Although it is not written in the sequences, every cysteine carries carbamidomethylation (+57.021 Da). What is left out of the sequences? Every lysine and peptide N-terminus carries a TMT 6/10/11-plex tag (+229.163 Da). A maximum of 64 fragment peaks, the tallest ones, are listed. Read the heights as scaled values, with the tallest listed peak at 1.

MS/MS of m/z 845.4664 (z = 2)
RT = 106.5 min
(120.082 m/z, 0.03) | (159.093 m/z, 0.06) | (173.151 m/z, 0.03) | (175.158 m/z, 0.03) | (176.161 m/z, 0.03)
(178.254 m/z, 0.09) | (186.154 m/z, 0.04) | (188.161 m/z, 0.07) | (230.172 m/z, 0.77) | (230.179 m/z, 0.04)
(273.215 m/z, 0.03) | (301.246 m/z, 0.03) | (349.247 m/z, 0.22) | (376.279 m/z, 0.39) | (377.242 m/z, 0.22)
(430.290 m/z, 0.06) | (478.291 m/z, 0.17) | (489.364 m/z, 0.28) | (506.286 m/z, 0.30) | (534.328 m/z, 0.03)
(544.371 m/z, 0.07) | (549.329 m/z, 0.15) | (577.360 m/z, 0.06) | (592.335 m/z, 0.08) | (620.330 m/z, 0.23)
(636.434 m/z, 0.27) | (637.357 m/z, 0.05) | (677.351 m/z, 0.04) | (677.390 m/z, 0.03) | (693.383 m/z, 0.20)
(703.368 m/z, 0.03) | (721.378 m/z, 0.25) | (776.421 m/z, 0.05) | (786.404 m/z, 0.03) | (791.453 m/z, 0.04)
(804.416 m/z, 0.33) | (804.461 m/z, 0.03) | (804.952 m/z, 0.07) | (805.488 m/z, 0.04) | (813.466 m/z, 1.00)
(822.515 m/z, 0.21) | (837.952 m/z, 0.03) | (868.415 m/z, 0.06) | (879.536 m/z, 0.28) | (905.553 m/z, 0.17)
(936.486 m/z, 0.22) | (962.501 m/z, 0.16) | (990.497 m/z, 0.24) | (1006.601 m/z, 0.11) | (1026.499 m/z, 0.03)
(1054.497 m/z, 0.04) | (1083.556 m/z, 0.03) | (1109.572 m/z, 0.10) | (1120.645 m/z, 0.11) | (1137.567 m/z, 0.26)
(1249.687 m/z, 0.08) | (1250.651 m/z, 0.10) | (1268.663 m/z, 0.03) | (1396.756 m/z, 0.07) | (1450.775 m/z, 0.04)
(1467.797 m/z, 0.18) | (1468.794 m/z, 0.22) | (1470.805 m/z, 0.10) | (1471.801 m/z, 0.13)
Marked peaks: 376.279 is y1; 489.364 is y2; 636.434 is y3; 822.515 is y4; 377.242 is b1; 506.286 is b2; 620.330 is b3; 721.378 is b4; 868.415 is b5; 1054.497 is b6; 805.488 is y4-NH3; 905.553 is y5-CH4SO; 1006.601 is y6-CH4SO; 1120.645 is y7-CH4SO; 1249.687 is y8-CH4SO; 703.368 is b4-H2O; 804.416 is b5-CH4SO; 990.497 is b6-CH4SO; 1137.567 is b7-CH4SO; 1250.651 is b8-CH4SO; 349.247 is a1; 478.291 is a2; 592.335 is a3; 693.383 is a4; 1026.499 is a6; 813.466 is p-CH4SO++; 120.082 is imm(F); 159.093 is imm(W); 230.172 is intact tag
Possible peptides:
1. FENTM(+15.99)WFLK - 99%
PTMs: oxidation on M5
Calculated monoisotopic mass: 1688.9002 Da
Share of listed intensity explained: 70%
Bond coverage: 8 of 8
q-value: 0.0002
Protein: Cytochrome bd ubiquinol oxidase subunit I (Dhaf_1310, B8G248)
Residues: 356-364
Taxon: Desulfitobacterium hafniense

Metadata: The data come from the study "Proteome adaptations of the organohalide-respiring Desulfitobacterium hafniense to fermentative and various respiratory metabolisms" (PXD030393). The sample under study is from Desulfitobacterium hafniense DCB-2. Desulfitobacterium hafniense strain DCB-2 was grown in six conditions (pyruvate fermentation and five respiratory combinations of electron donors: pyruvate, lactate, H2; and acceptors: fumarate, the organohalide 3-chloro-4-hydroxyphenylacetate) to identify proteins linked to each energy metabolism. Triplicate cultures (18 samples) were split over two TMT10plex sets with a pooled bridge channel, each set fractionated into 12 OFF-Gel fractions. Cleaved with trypsin. Spectra were acquired by HCD fragmentation; the instrument was Orbitrap Fusion Lumos.